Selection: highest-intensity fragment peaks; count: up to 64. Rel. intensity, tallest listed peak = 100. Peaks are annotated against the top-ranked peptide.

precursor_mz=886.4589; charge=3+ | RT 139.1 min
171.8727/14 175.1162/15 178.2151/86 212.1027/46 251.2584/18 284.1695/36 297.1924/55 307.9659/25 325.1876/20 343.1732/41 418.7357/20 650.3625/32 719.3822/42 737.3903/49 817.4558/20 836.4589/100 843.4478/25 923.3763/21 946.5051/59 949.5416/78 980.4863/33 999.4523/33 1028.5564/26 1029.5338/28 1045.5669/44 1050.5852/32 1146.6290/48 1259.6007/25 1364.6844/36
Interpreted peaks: y7 at 817.4558, y8 +E at 946.5051, y9 +V at 1045.5669, y10 +T at 1146.6290, y12 +SM at 1364.6844, b3 +RGE at 343.1732, b6 +PPL at 650.3625, b7 +S at 737.3903, b8 +V at 836.4589, b8++ at 418.7357, b9 +L at 949.5416, b10 +T at 1050.5852, y9-NH3 at 1028.5564, b4-NH3++ at 212.1027, b7-H2O at 719.3822
Match: RGEPPLSVLTQDSMTVEDVETLIK
Assignment confidence: 90%
Modifications: none | Formula: C114H193N29O41S | Precursor mass error: -3.0 ppm | Share of listed intensity explained: 61% | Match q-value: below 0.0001 | From protein: H(+)/Cl(-) exchange transporter 4 (CLCN4, P51793) | Observed mass: 2656.355 Da | Order not fixed by the main ion series: R1-E3, P4-L6, Q11-D12, S13-M14, D18-K24

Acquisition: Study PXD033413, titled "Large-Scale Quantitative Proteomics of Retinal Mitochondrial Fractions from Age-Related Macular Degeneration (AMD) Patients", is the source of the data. The sample is from Homo sapiens. Sample conditions: material: retinal pigment epithelium, organelle-enriched fraction; clinical group: no AMD (Minnesota Grading System stage 1). Digest: trypsin. Which instrument? Orbitrap Fusion Lumos.